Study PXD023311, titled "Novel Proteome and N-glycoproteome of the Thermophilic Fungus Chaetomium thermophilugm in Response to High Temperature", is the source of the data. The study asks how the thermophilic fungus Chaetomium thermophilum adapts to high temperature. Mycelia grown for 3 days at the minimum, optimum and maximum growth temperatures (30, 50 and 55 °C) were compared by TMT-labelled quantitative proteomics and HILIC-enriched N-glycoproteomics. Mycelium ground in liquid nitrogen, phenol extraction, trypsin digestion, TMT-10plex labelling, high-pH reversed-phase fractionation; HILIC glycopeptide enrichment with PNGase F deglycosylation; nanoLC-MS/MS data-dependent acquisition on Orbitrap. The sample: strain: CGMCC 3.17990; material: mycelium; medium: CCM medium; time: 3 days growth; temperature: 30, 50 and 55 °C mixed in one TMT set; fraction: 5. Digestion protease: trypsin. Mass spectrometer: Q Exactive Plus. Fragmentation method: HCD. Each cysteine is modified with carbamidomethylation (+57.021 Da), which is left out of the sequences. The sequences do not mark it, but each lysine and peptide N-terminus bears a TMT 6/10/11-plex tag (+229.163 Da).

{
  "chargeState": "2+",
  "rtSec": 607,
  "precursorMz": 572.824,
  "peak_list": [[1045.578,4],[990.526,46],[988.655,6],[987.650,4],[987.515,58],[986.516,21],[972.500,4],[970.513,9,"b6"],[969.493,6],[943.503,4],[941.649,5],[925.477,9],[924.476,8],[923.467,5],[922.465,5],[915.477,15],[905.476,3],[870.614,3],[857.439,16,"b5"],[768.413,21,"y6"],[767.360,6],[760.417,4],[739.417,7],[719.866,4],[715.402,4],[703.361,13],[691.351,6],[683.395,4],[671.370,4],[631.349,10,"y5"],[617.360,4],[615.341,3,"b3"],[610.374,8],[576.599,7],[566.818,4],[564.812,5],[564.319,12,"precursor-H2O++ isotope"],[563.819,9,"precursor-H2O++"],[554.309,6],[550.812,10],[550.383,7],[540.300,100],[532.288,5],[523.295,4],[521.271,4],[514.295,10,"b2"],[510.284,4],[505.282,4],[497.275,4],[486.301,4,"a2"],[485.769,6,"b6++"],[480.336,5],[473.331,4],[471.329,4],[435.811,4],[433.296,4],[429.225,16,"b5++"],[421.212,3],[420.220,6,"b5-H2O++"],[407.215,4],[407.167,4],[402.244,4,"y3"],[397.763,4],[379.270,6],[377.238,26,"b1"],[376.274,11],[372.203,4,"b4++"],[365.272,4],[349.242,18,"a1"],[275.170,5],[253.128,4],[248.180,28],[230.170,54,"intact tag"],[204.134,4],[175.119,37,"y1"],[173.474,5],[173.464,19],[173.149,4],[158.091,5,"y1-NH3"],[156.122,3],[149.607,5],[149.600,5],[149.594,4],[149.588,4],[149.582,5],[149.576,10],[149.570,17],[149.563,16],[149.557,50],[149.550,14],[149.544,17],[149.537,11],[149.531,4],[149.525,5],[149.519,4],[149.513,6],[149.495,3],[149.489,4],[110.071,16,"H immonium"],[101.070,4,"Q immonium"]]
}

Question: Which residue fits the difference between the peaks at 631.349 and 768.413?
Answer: Difference 137.064, in line with histidine (H) (residue mass 137.059).

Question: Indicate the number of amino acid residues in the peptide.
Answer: 7 residues in total.

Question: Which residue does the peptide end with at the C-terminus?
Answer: Arginine (R).

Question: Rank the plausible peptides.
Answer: FHTQNIR - fairly high

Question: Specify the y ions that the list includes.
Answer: y1, y3, y5 and y6.

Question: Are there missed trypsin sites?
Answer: Zero missed sites.

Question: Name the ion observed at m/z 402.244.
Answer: The ion observed at m/z 402.244 is y3. It represents the last 3 residues (NIR), charge 1+.